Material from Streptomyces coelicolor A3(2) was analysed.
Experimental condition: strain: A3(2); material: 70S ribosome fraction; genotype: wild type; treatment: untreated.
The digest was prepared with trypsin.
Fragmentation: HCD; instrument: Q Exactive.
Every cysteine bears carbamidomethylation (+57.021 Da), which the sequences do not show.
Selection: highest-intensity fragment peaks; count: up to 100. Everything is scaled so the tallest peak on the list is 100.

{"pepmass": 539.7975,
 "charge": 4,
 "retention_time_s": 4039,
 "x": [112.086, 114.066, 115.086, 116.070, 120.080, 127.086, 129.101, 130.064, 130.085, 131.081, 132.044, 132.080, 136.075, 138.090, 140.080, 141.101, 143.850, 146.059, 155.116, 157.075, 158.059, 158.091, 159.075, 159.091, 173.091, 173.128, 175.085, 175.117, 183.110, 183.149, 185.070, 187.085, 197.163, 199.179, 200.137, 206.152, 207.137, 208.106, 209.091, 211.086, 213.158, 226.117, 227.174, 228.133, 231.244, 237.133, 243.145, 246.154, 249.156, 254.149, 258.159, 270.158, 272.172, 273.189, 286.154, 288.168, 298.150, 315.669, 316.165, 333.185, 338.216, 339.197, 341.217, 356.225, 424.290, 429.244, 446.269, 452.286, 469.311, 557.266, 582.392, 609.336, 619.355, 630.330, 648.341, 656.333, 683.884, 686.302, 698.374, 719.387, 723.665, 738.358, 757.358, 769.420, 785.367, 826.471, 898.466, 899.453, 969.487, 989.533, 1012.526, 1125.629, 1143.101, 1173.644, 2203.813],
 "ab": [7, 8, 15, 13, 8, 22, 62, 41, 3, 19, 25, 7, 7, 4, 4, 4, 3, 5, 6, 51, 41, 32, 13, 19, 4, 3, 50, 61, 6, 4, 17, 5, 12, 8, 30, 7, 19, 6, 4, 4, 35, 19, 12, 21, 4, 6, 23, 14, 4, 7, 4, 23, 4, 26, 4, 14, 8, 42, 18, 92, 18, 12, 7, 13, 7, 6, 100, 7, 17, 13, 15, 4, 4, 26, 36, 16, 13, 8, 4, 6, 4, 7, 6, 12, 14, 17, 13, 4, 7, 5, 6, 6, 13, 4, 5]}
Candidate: KNLLLVVDRADEAAW(ox)LSAR (90%)
Modifications: oxidation on W15
Formula: C95H158N28O29
Bond coverage: 13 of 18
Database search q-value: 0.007
Source protein: Large ribosomal subunit protein uL4 (rplD, Q9L0D9)
Residues: 152-170
Neutral mass: 2155.161 Da
Residues whose order the peaks leave open: K1-N2, V7-D11
Peak assignments: {"y1": 175.117, "y2": 246.154, "y3": 333.185, "y4": 446.269, "y5": 648.341, "y6": 719.387, "y13++": 738.358, "b2": 243.145, "b3": 356.225, "b4": 469.311, "b5": 582.392, "b11++": 619.355, "b12++": 683.884, "y1-NH3": 158.091, "y4-NH3": 429.244, "y5-H2O": 630.330, "y5-H2O++": 315.669, "b2-NH3": 226.117, "b3-H2O": 338.216, "b3-NH3": 339.197, "b4-NH3": 452.286, "internal SA-CO": 131.081, "internal SA": 159.075, "internal LL-CO": 199.179, "internal NL-CO": 200.137, "internal LV": 213.158, "internal LL": 227.174, "internal NL": 228.133, "internal W(ox)L-CO": 288.168, "internal W(ox)L": 316.165, "internal NLL": 341.217, "imm R-NH3": 112.086, "imm W": 159.091}